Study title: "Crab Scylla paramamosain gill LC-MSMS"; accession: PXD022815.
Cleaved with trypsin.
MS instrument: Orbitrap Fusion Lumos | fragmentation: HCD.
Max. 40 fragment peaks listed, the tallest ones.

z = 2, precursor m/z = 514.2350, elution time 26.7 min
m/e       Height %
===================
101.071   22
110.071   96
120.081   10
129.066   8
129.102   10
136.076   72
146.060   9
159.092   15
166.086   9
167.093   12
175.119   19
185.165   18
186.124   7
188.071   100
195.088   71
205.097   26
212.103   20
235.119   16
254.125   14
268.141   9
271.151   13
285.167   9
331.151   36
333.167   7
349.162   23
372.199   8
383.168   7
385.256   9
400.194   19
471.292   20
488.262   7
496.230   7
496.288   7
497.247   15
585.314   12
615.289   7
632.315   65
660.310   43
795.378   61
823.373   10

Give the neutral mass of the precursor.
Applying (m/z − 1.00728) × 2 yields 1026.455 Da.

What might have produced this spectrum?
- NREPYYW | 98%

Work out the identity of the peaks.
136.08 = immonium Y, 632.32 = a5+, 795.38 = a6+, 660.31 = b5+, 205.10 = y1+, 400.19 = b3+, 159.09 = immonium W, 497.25 = b4+, 254.13 = b2-NH3+, 271.15 = b2+, 823.37 = b6+, 372.20 = a3+, 383.17 = b3-NH3+

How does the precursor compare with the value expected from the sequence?
A theoretical m/z of 514.2352 puts the error at -0.5 ppm.

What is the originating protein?
Basement membrane-specific heparan sulfate proteoglycan core protein (O3P69_003490, A0AAW0UMJ9), residues 797 to 803.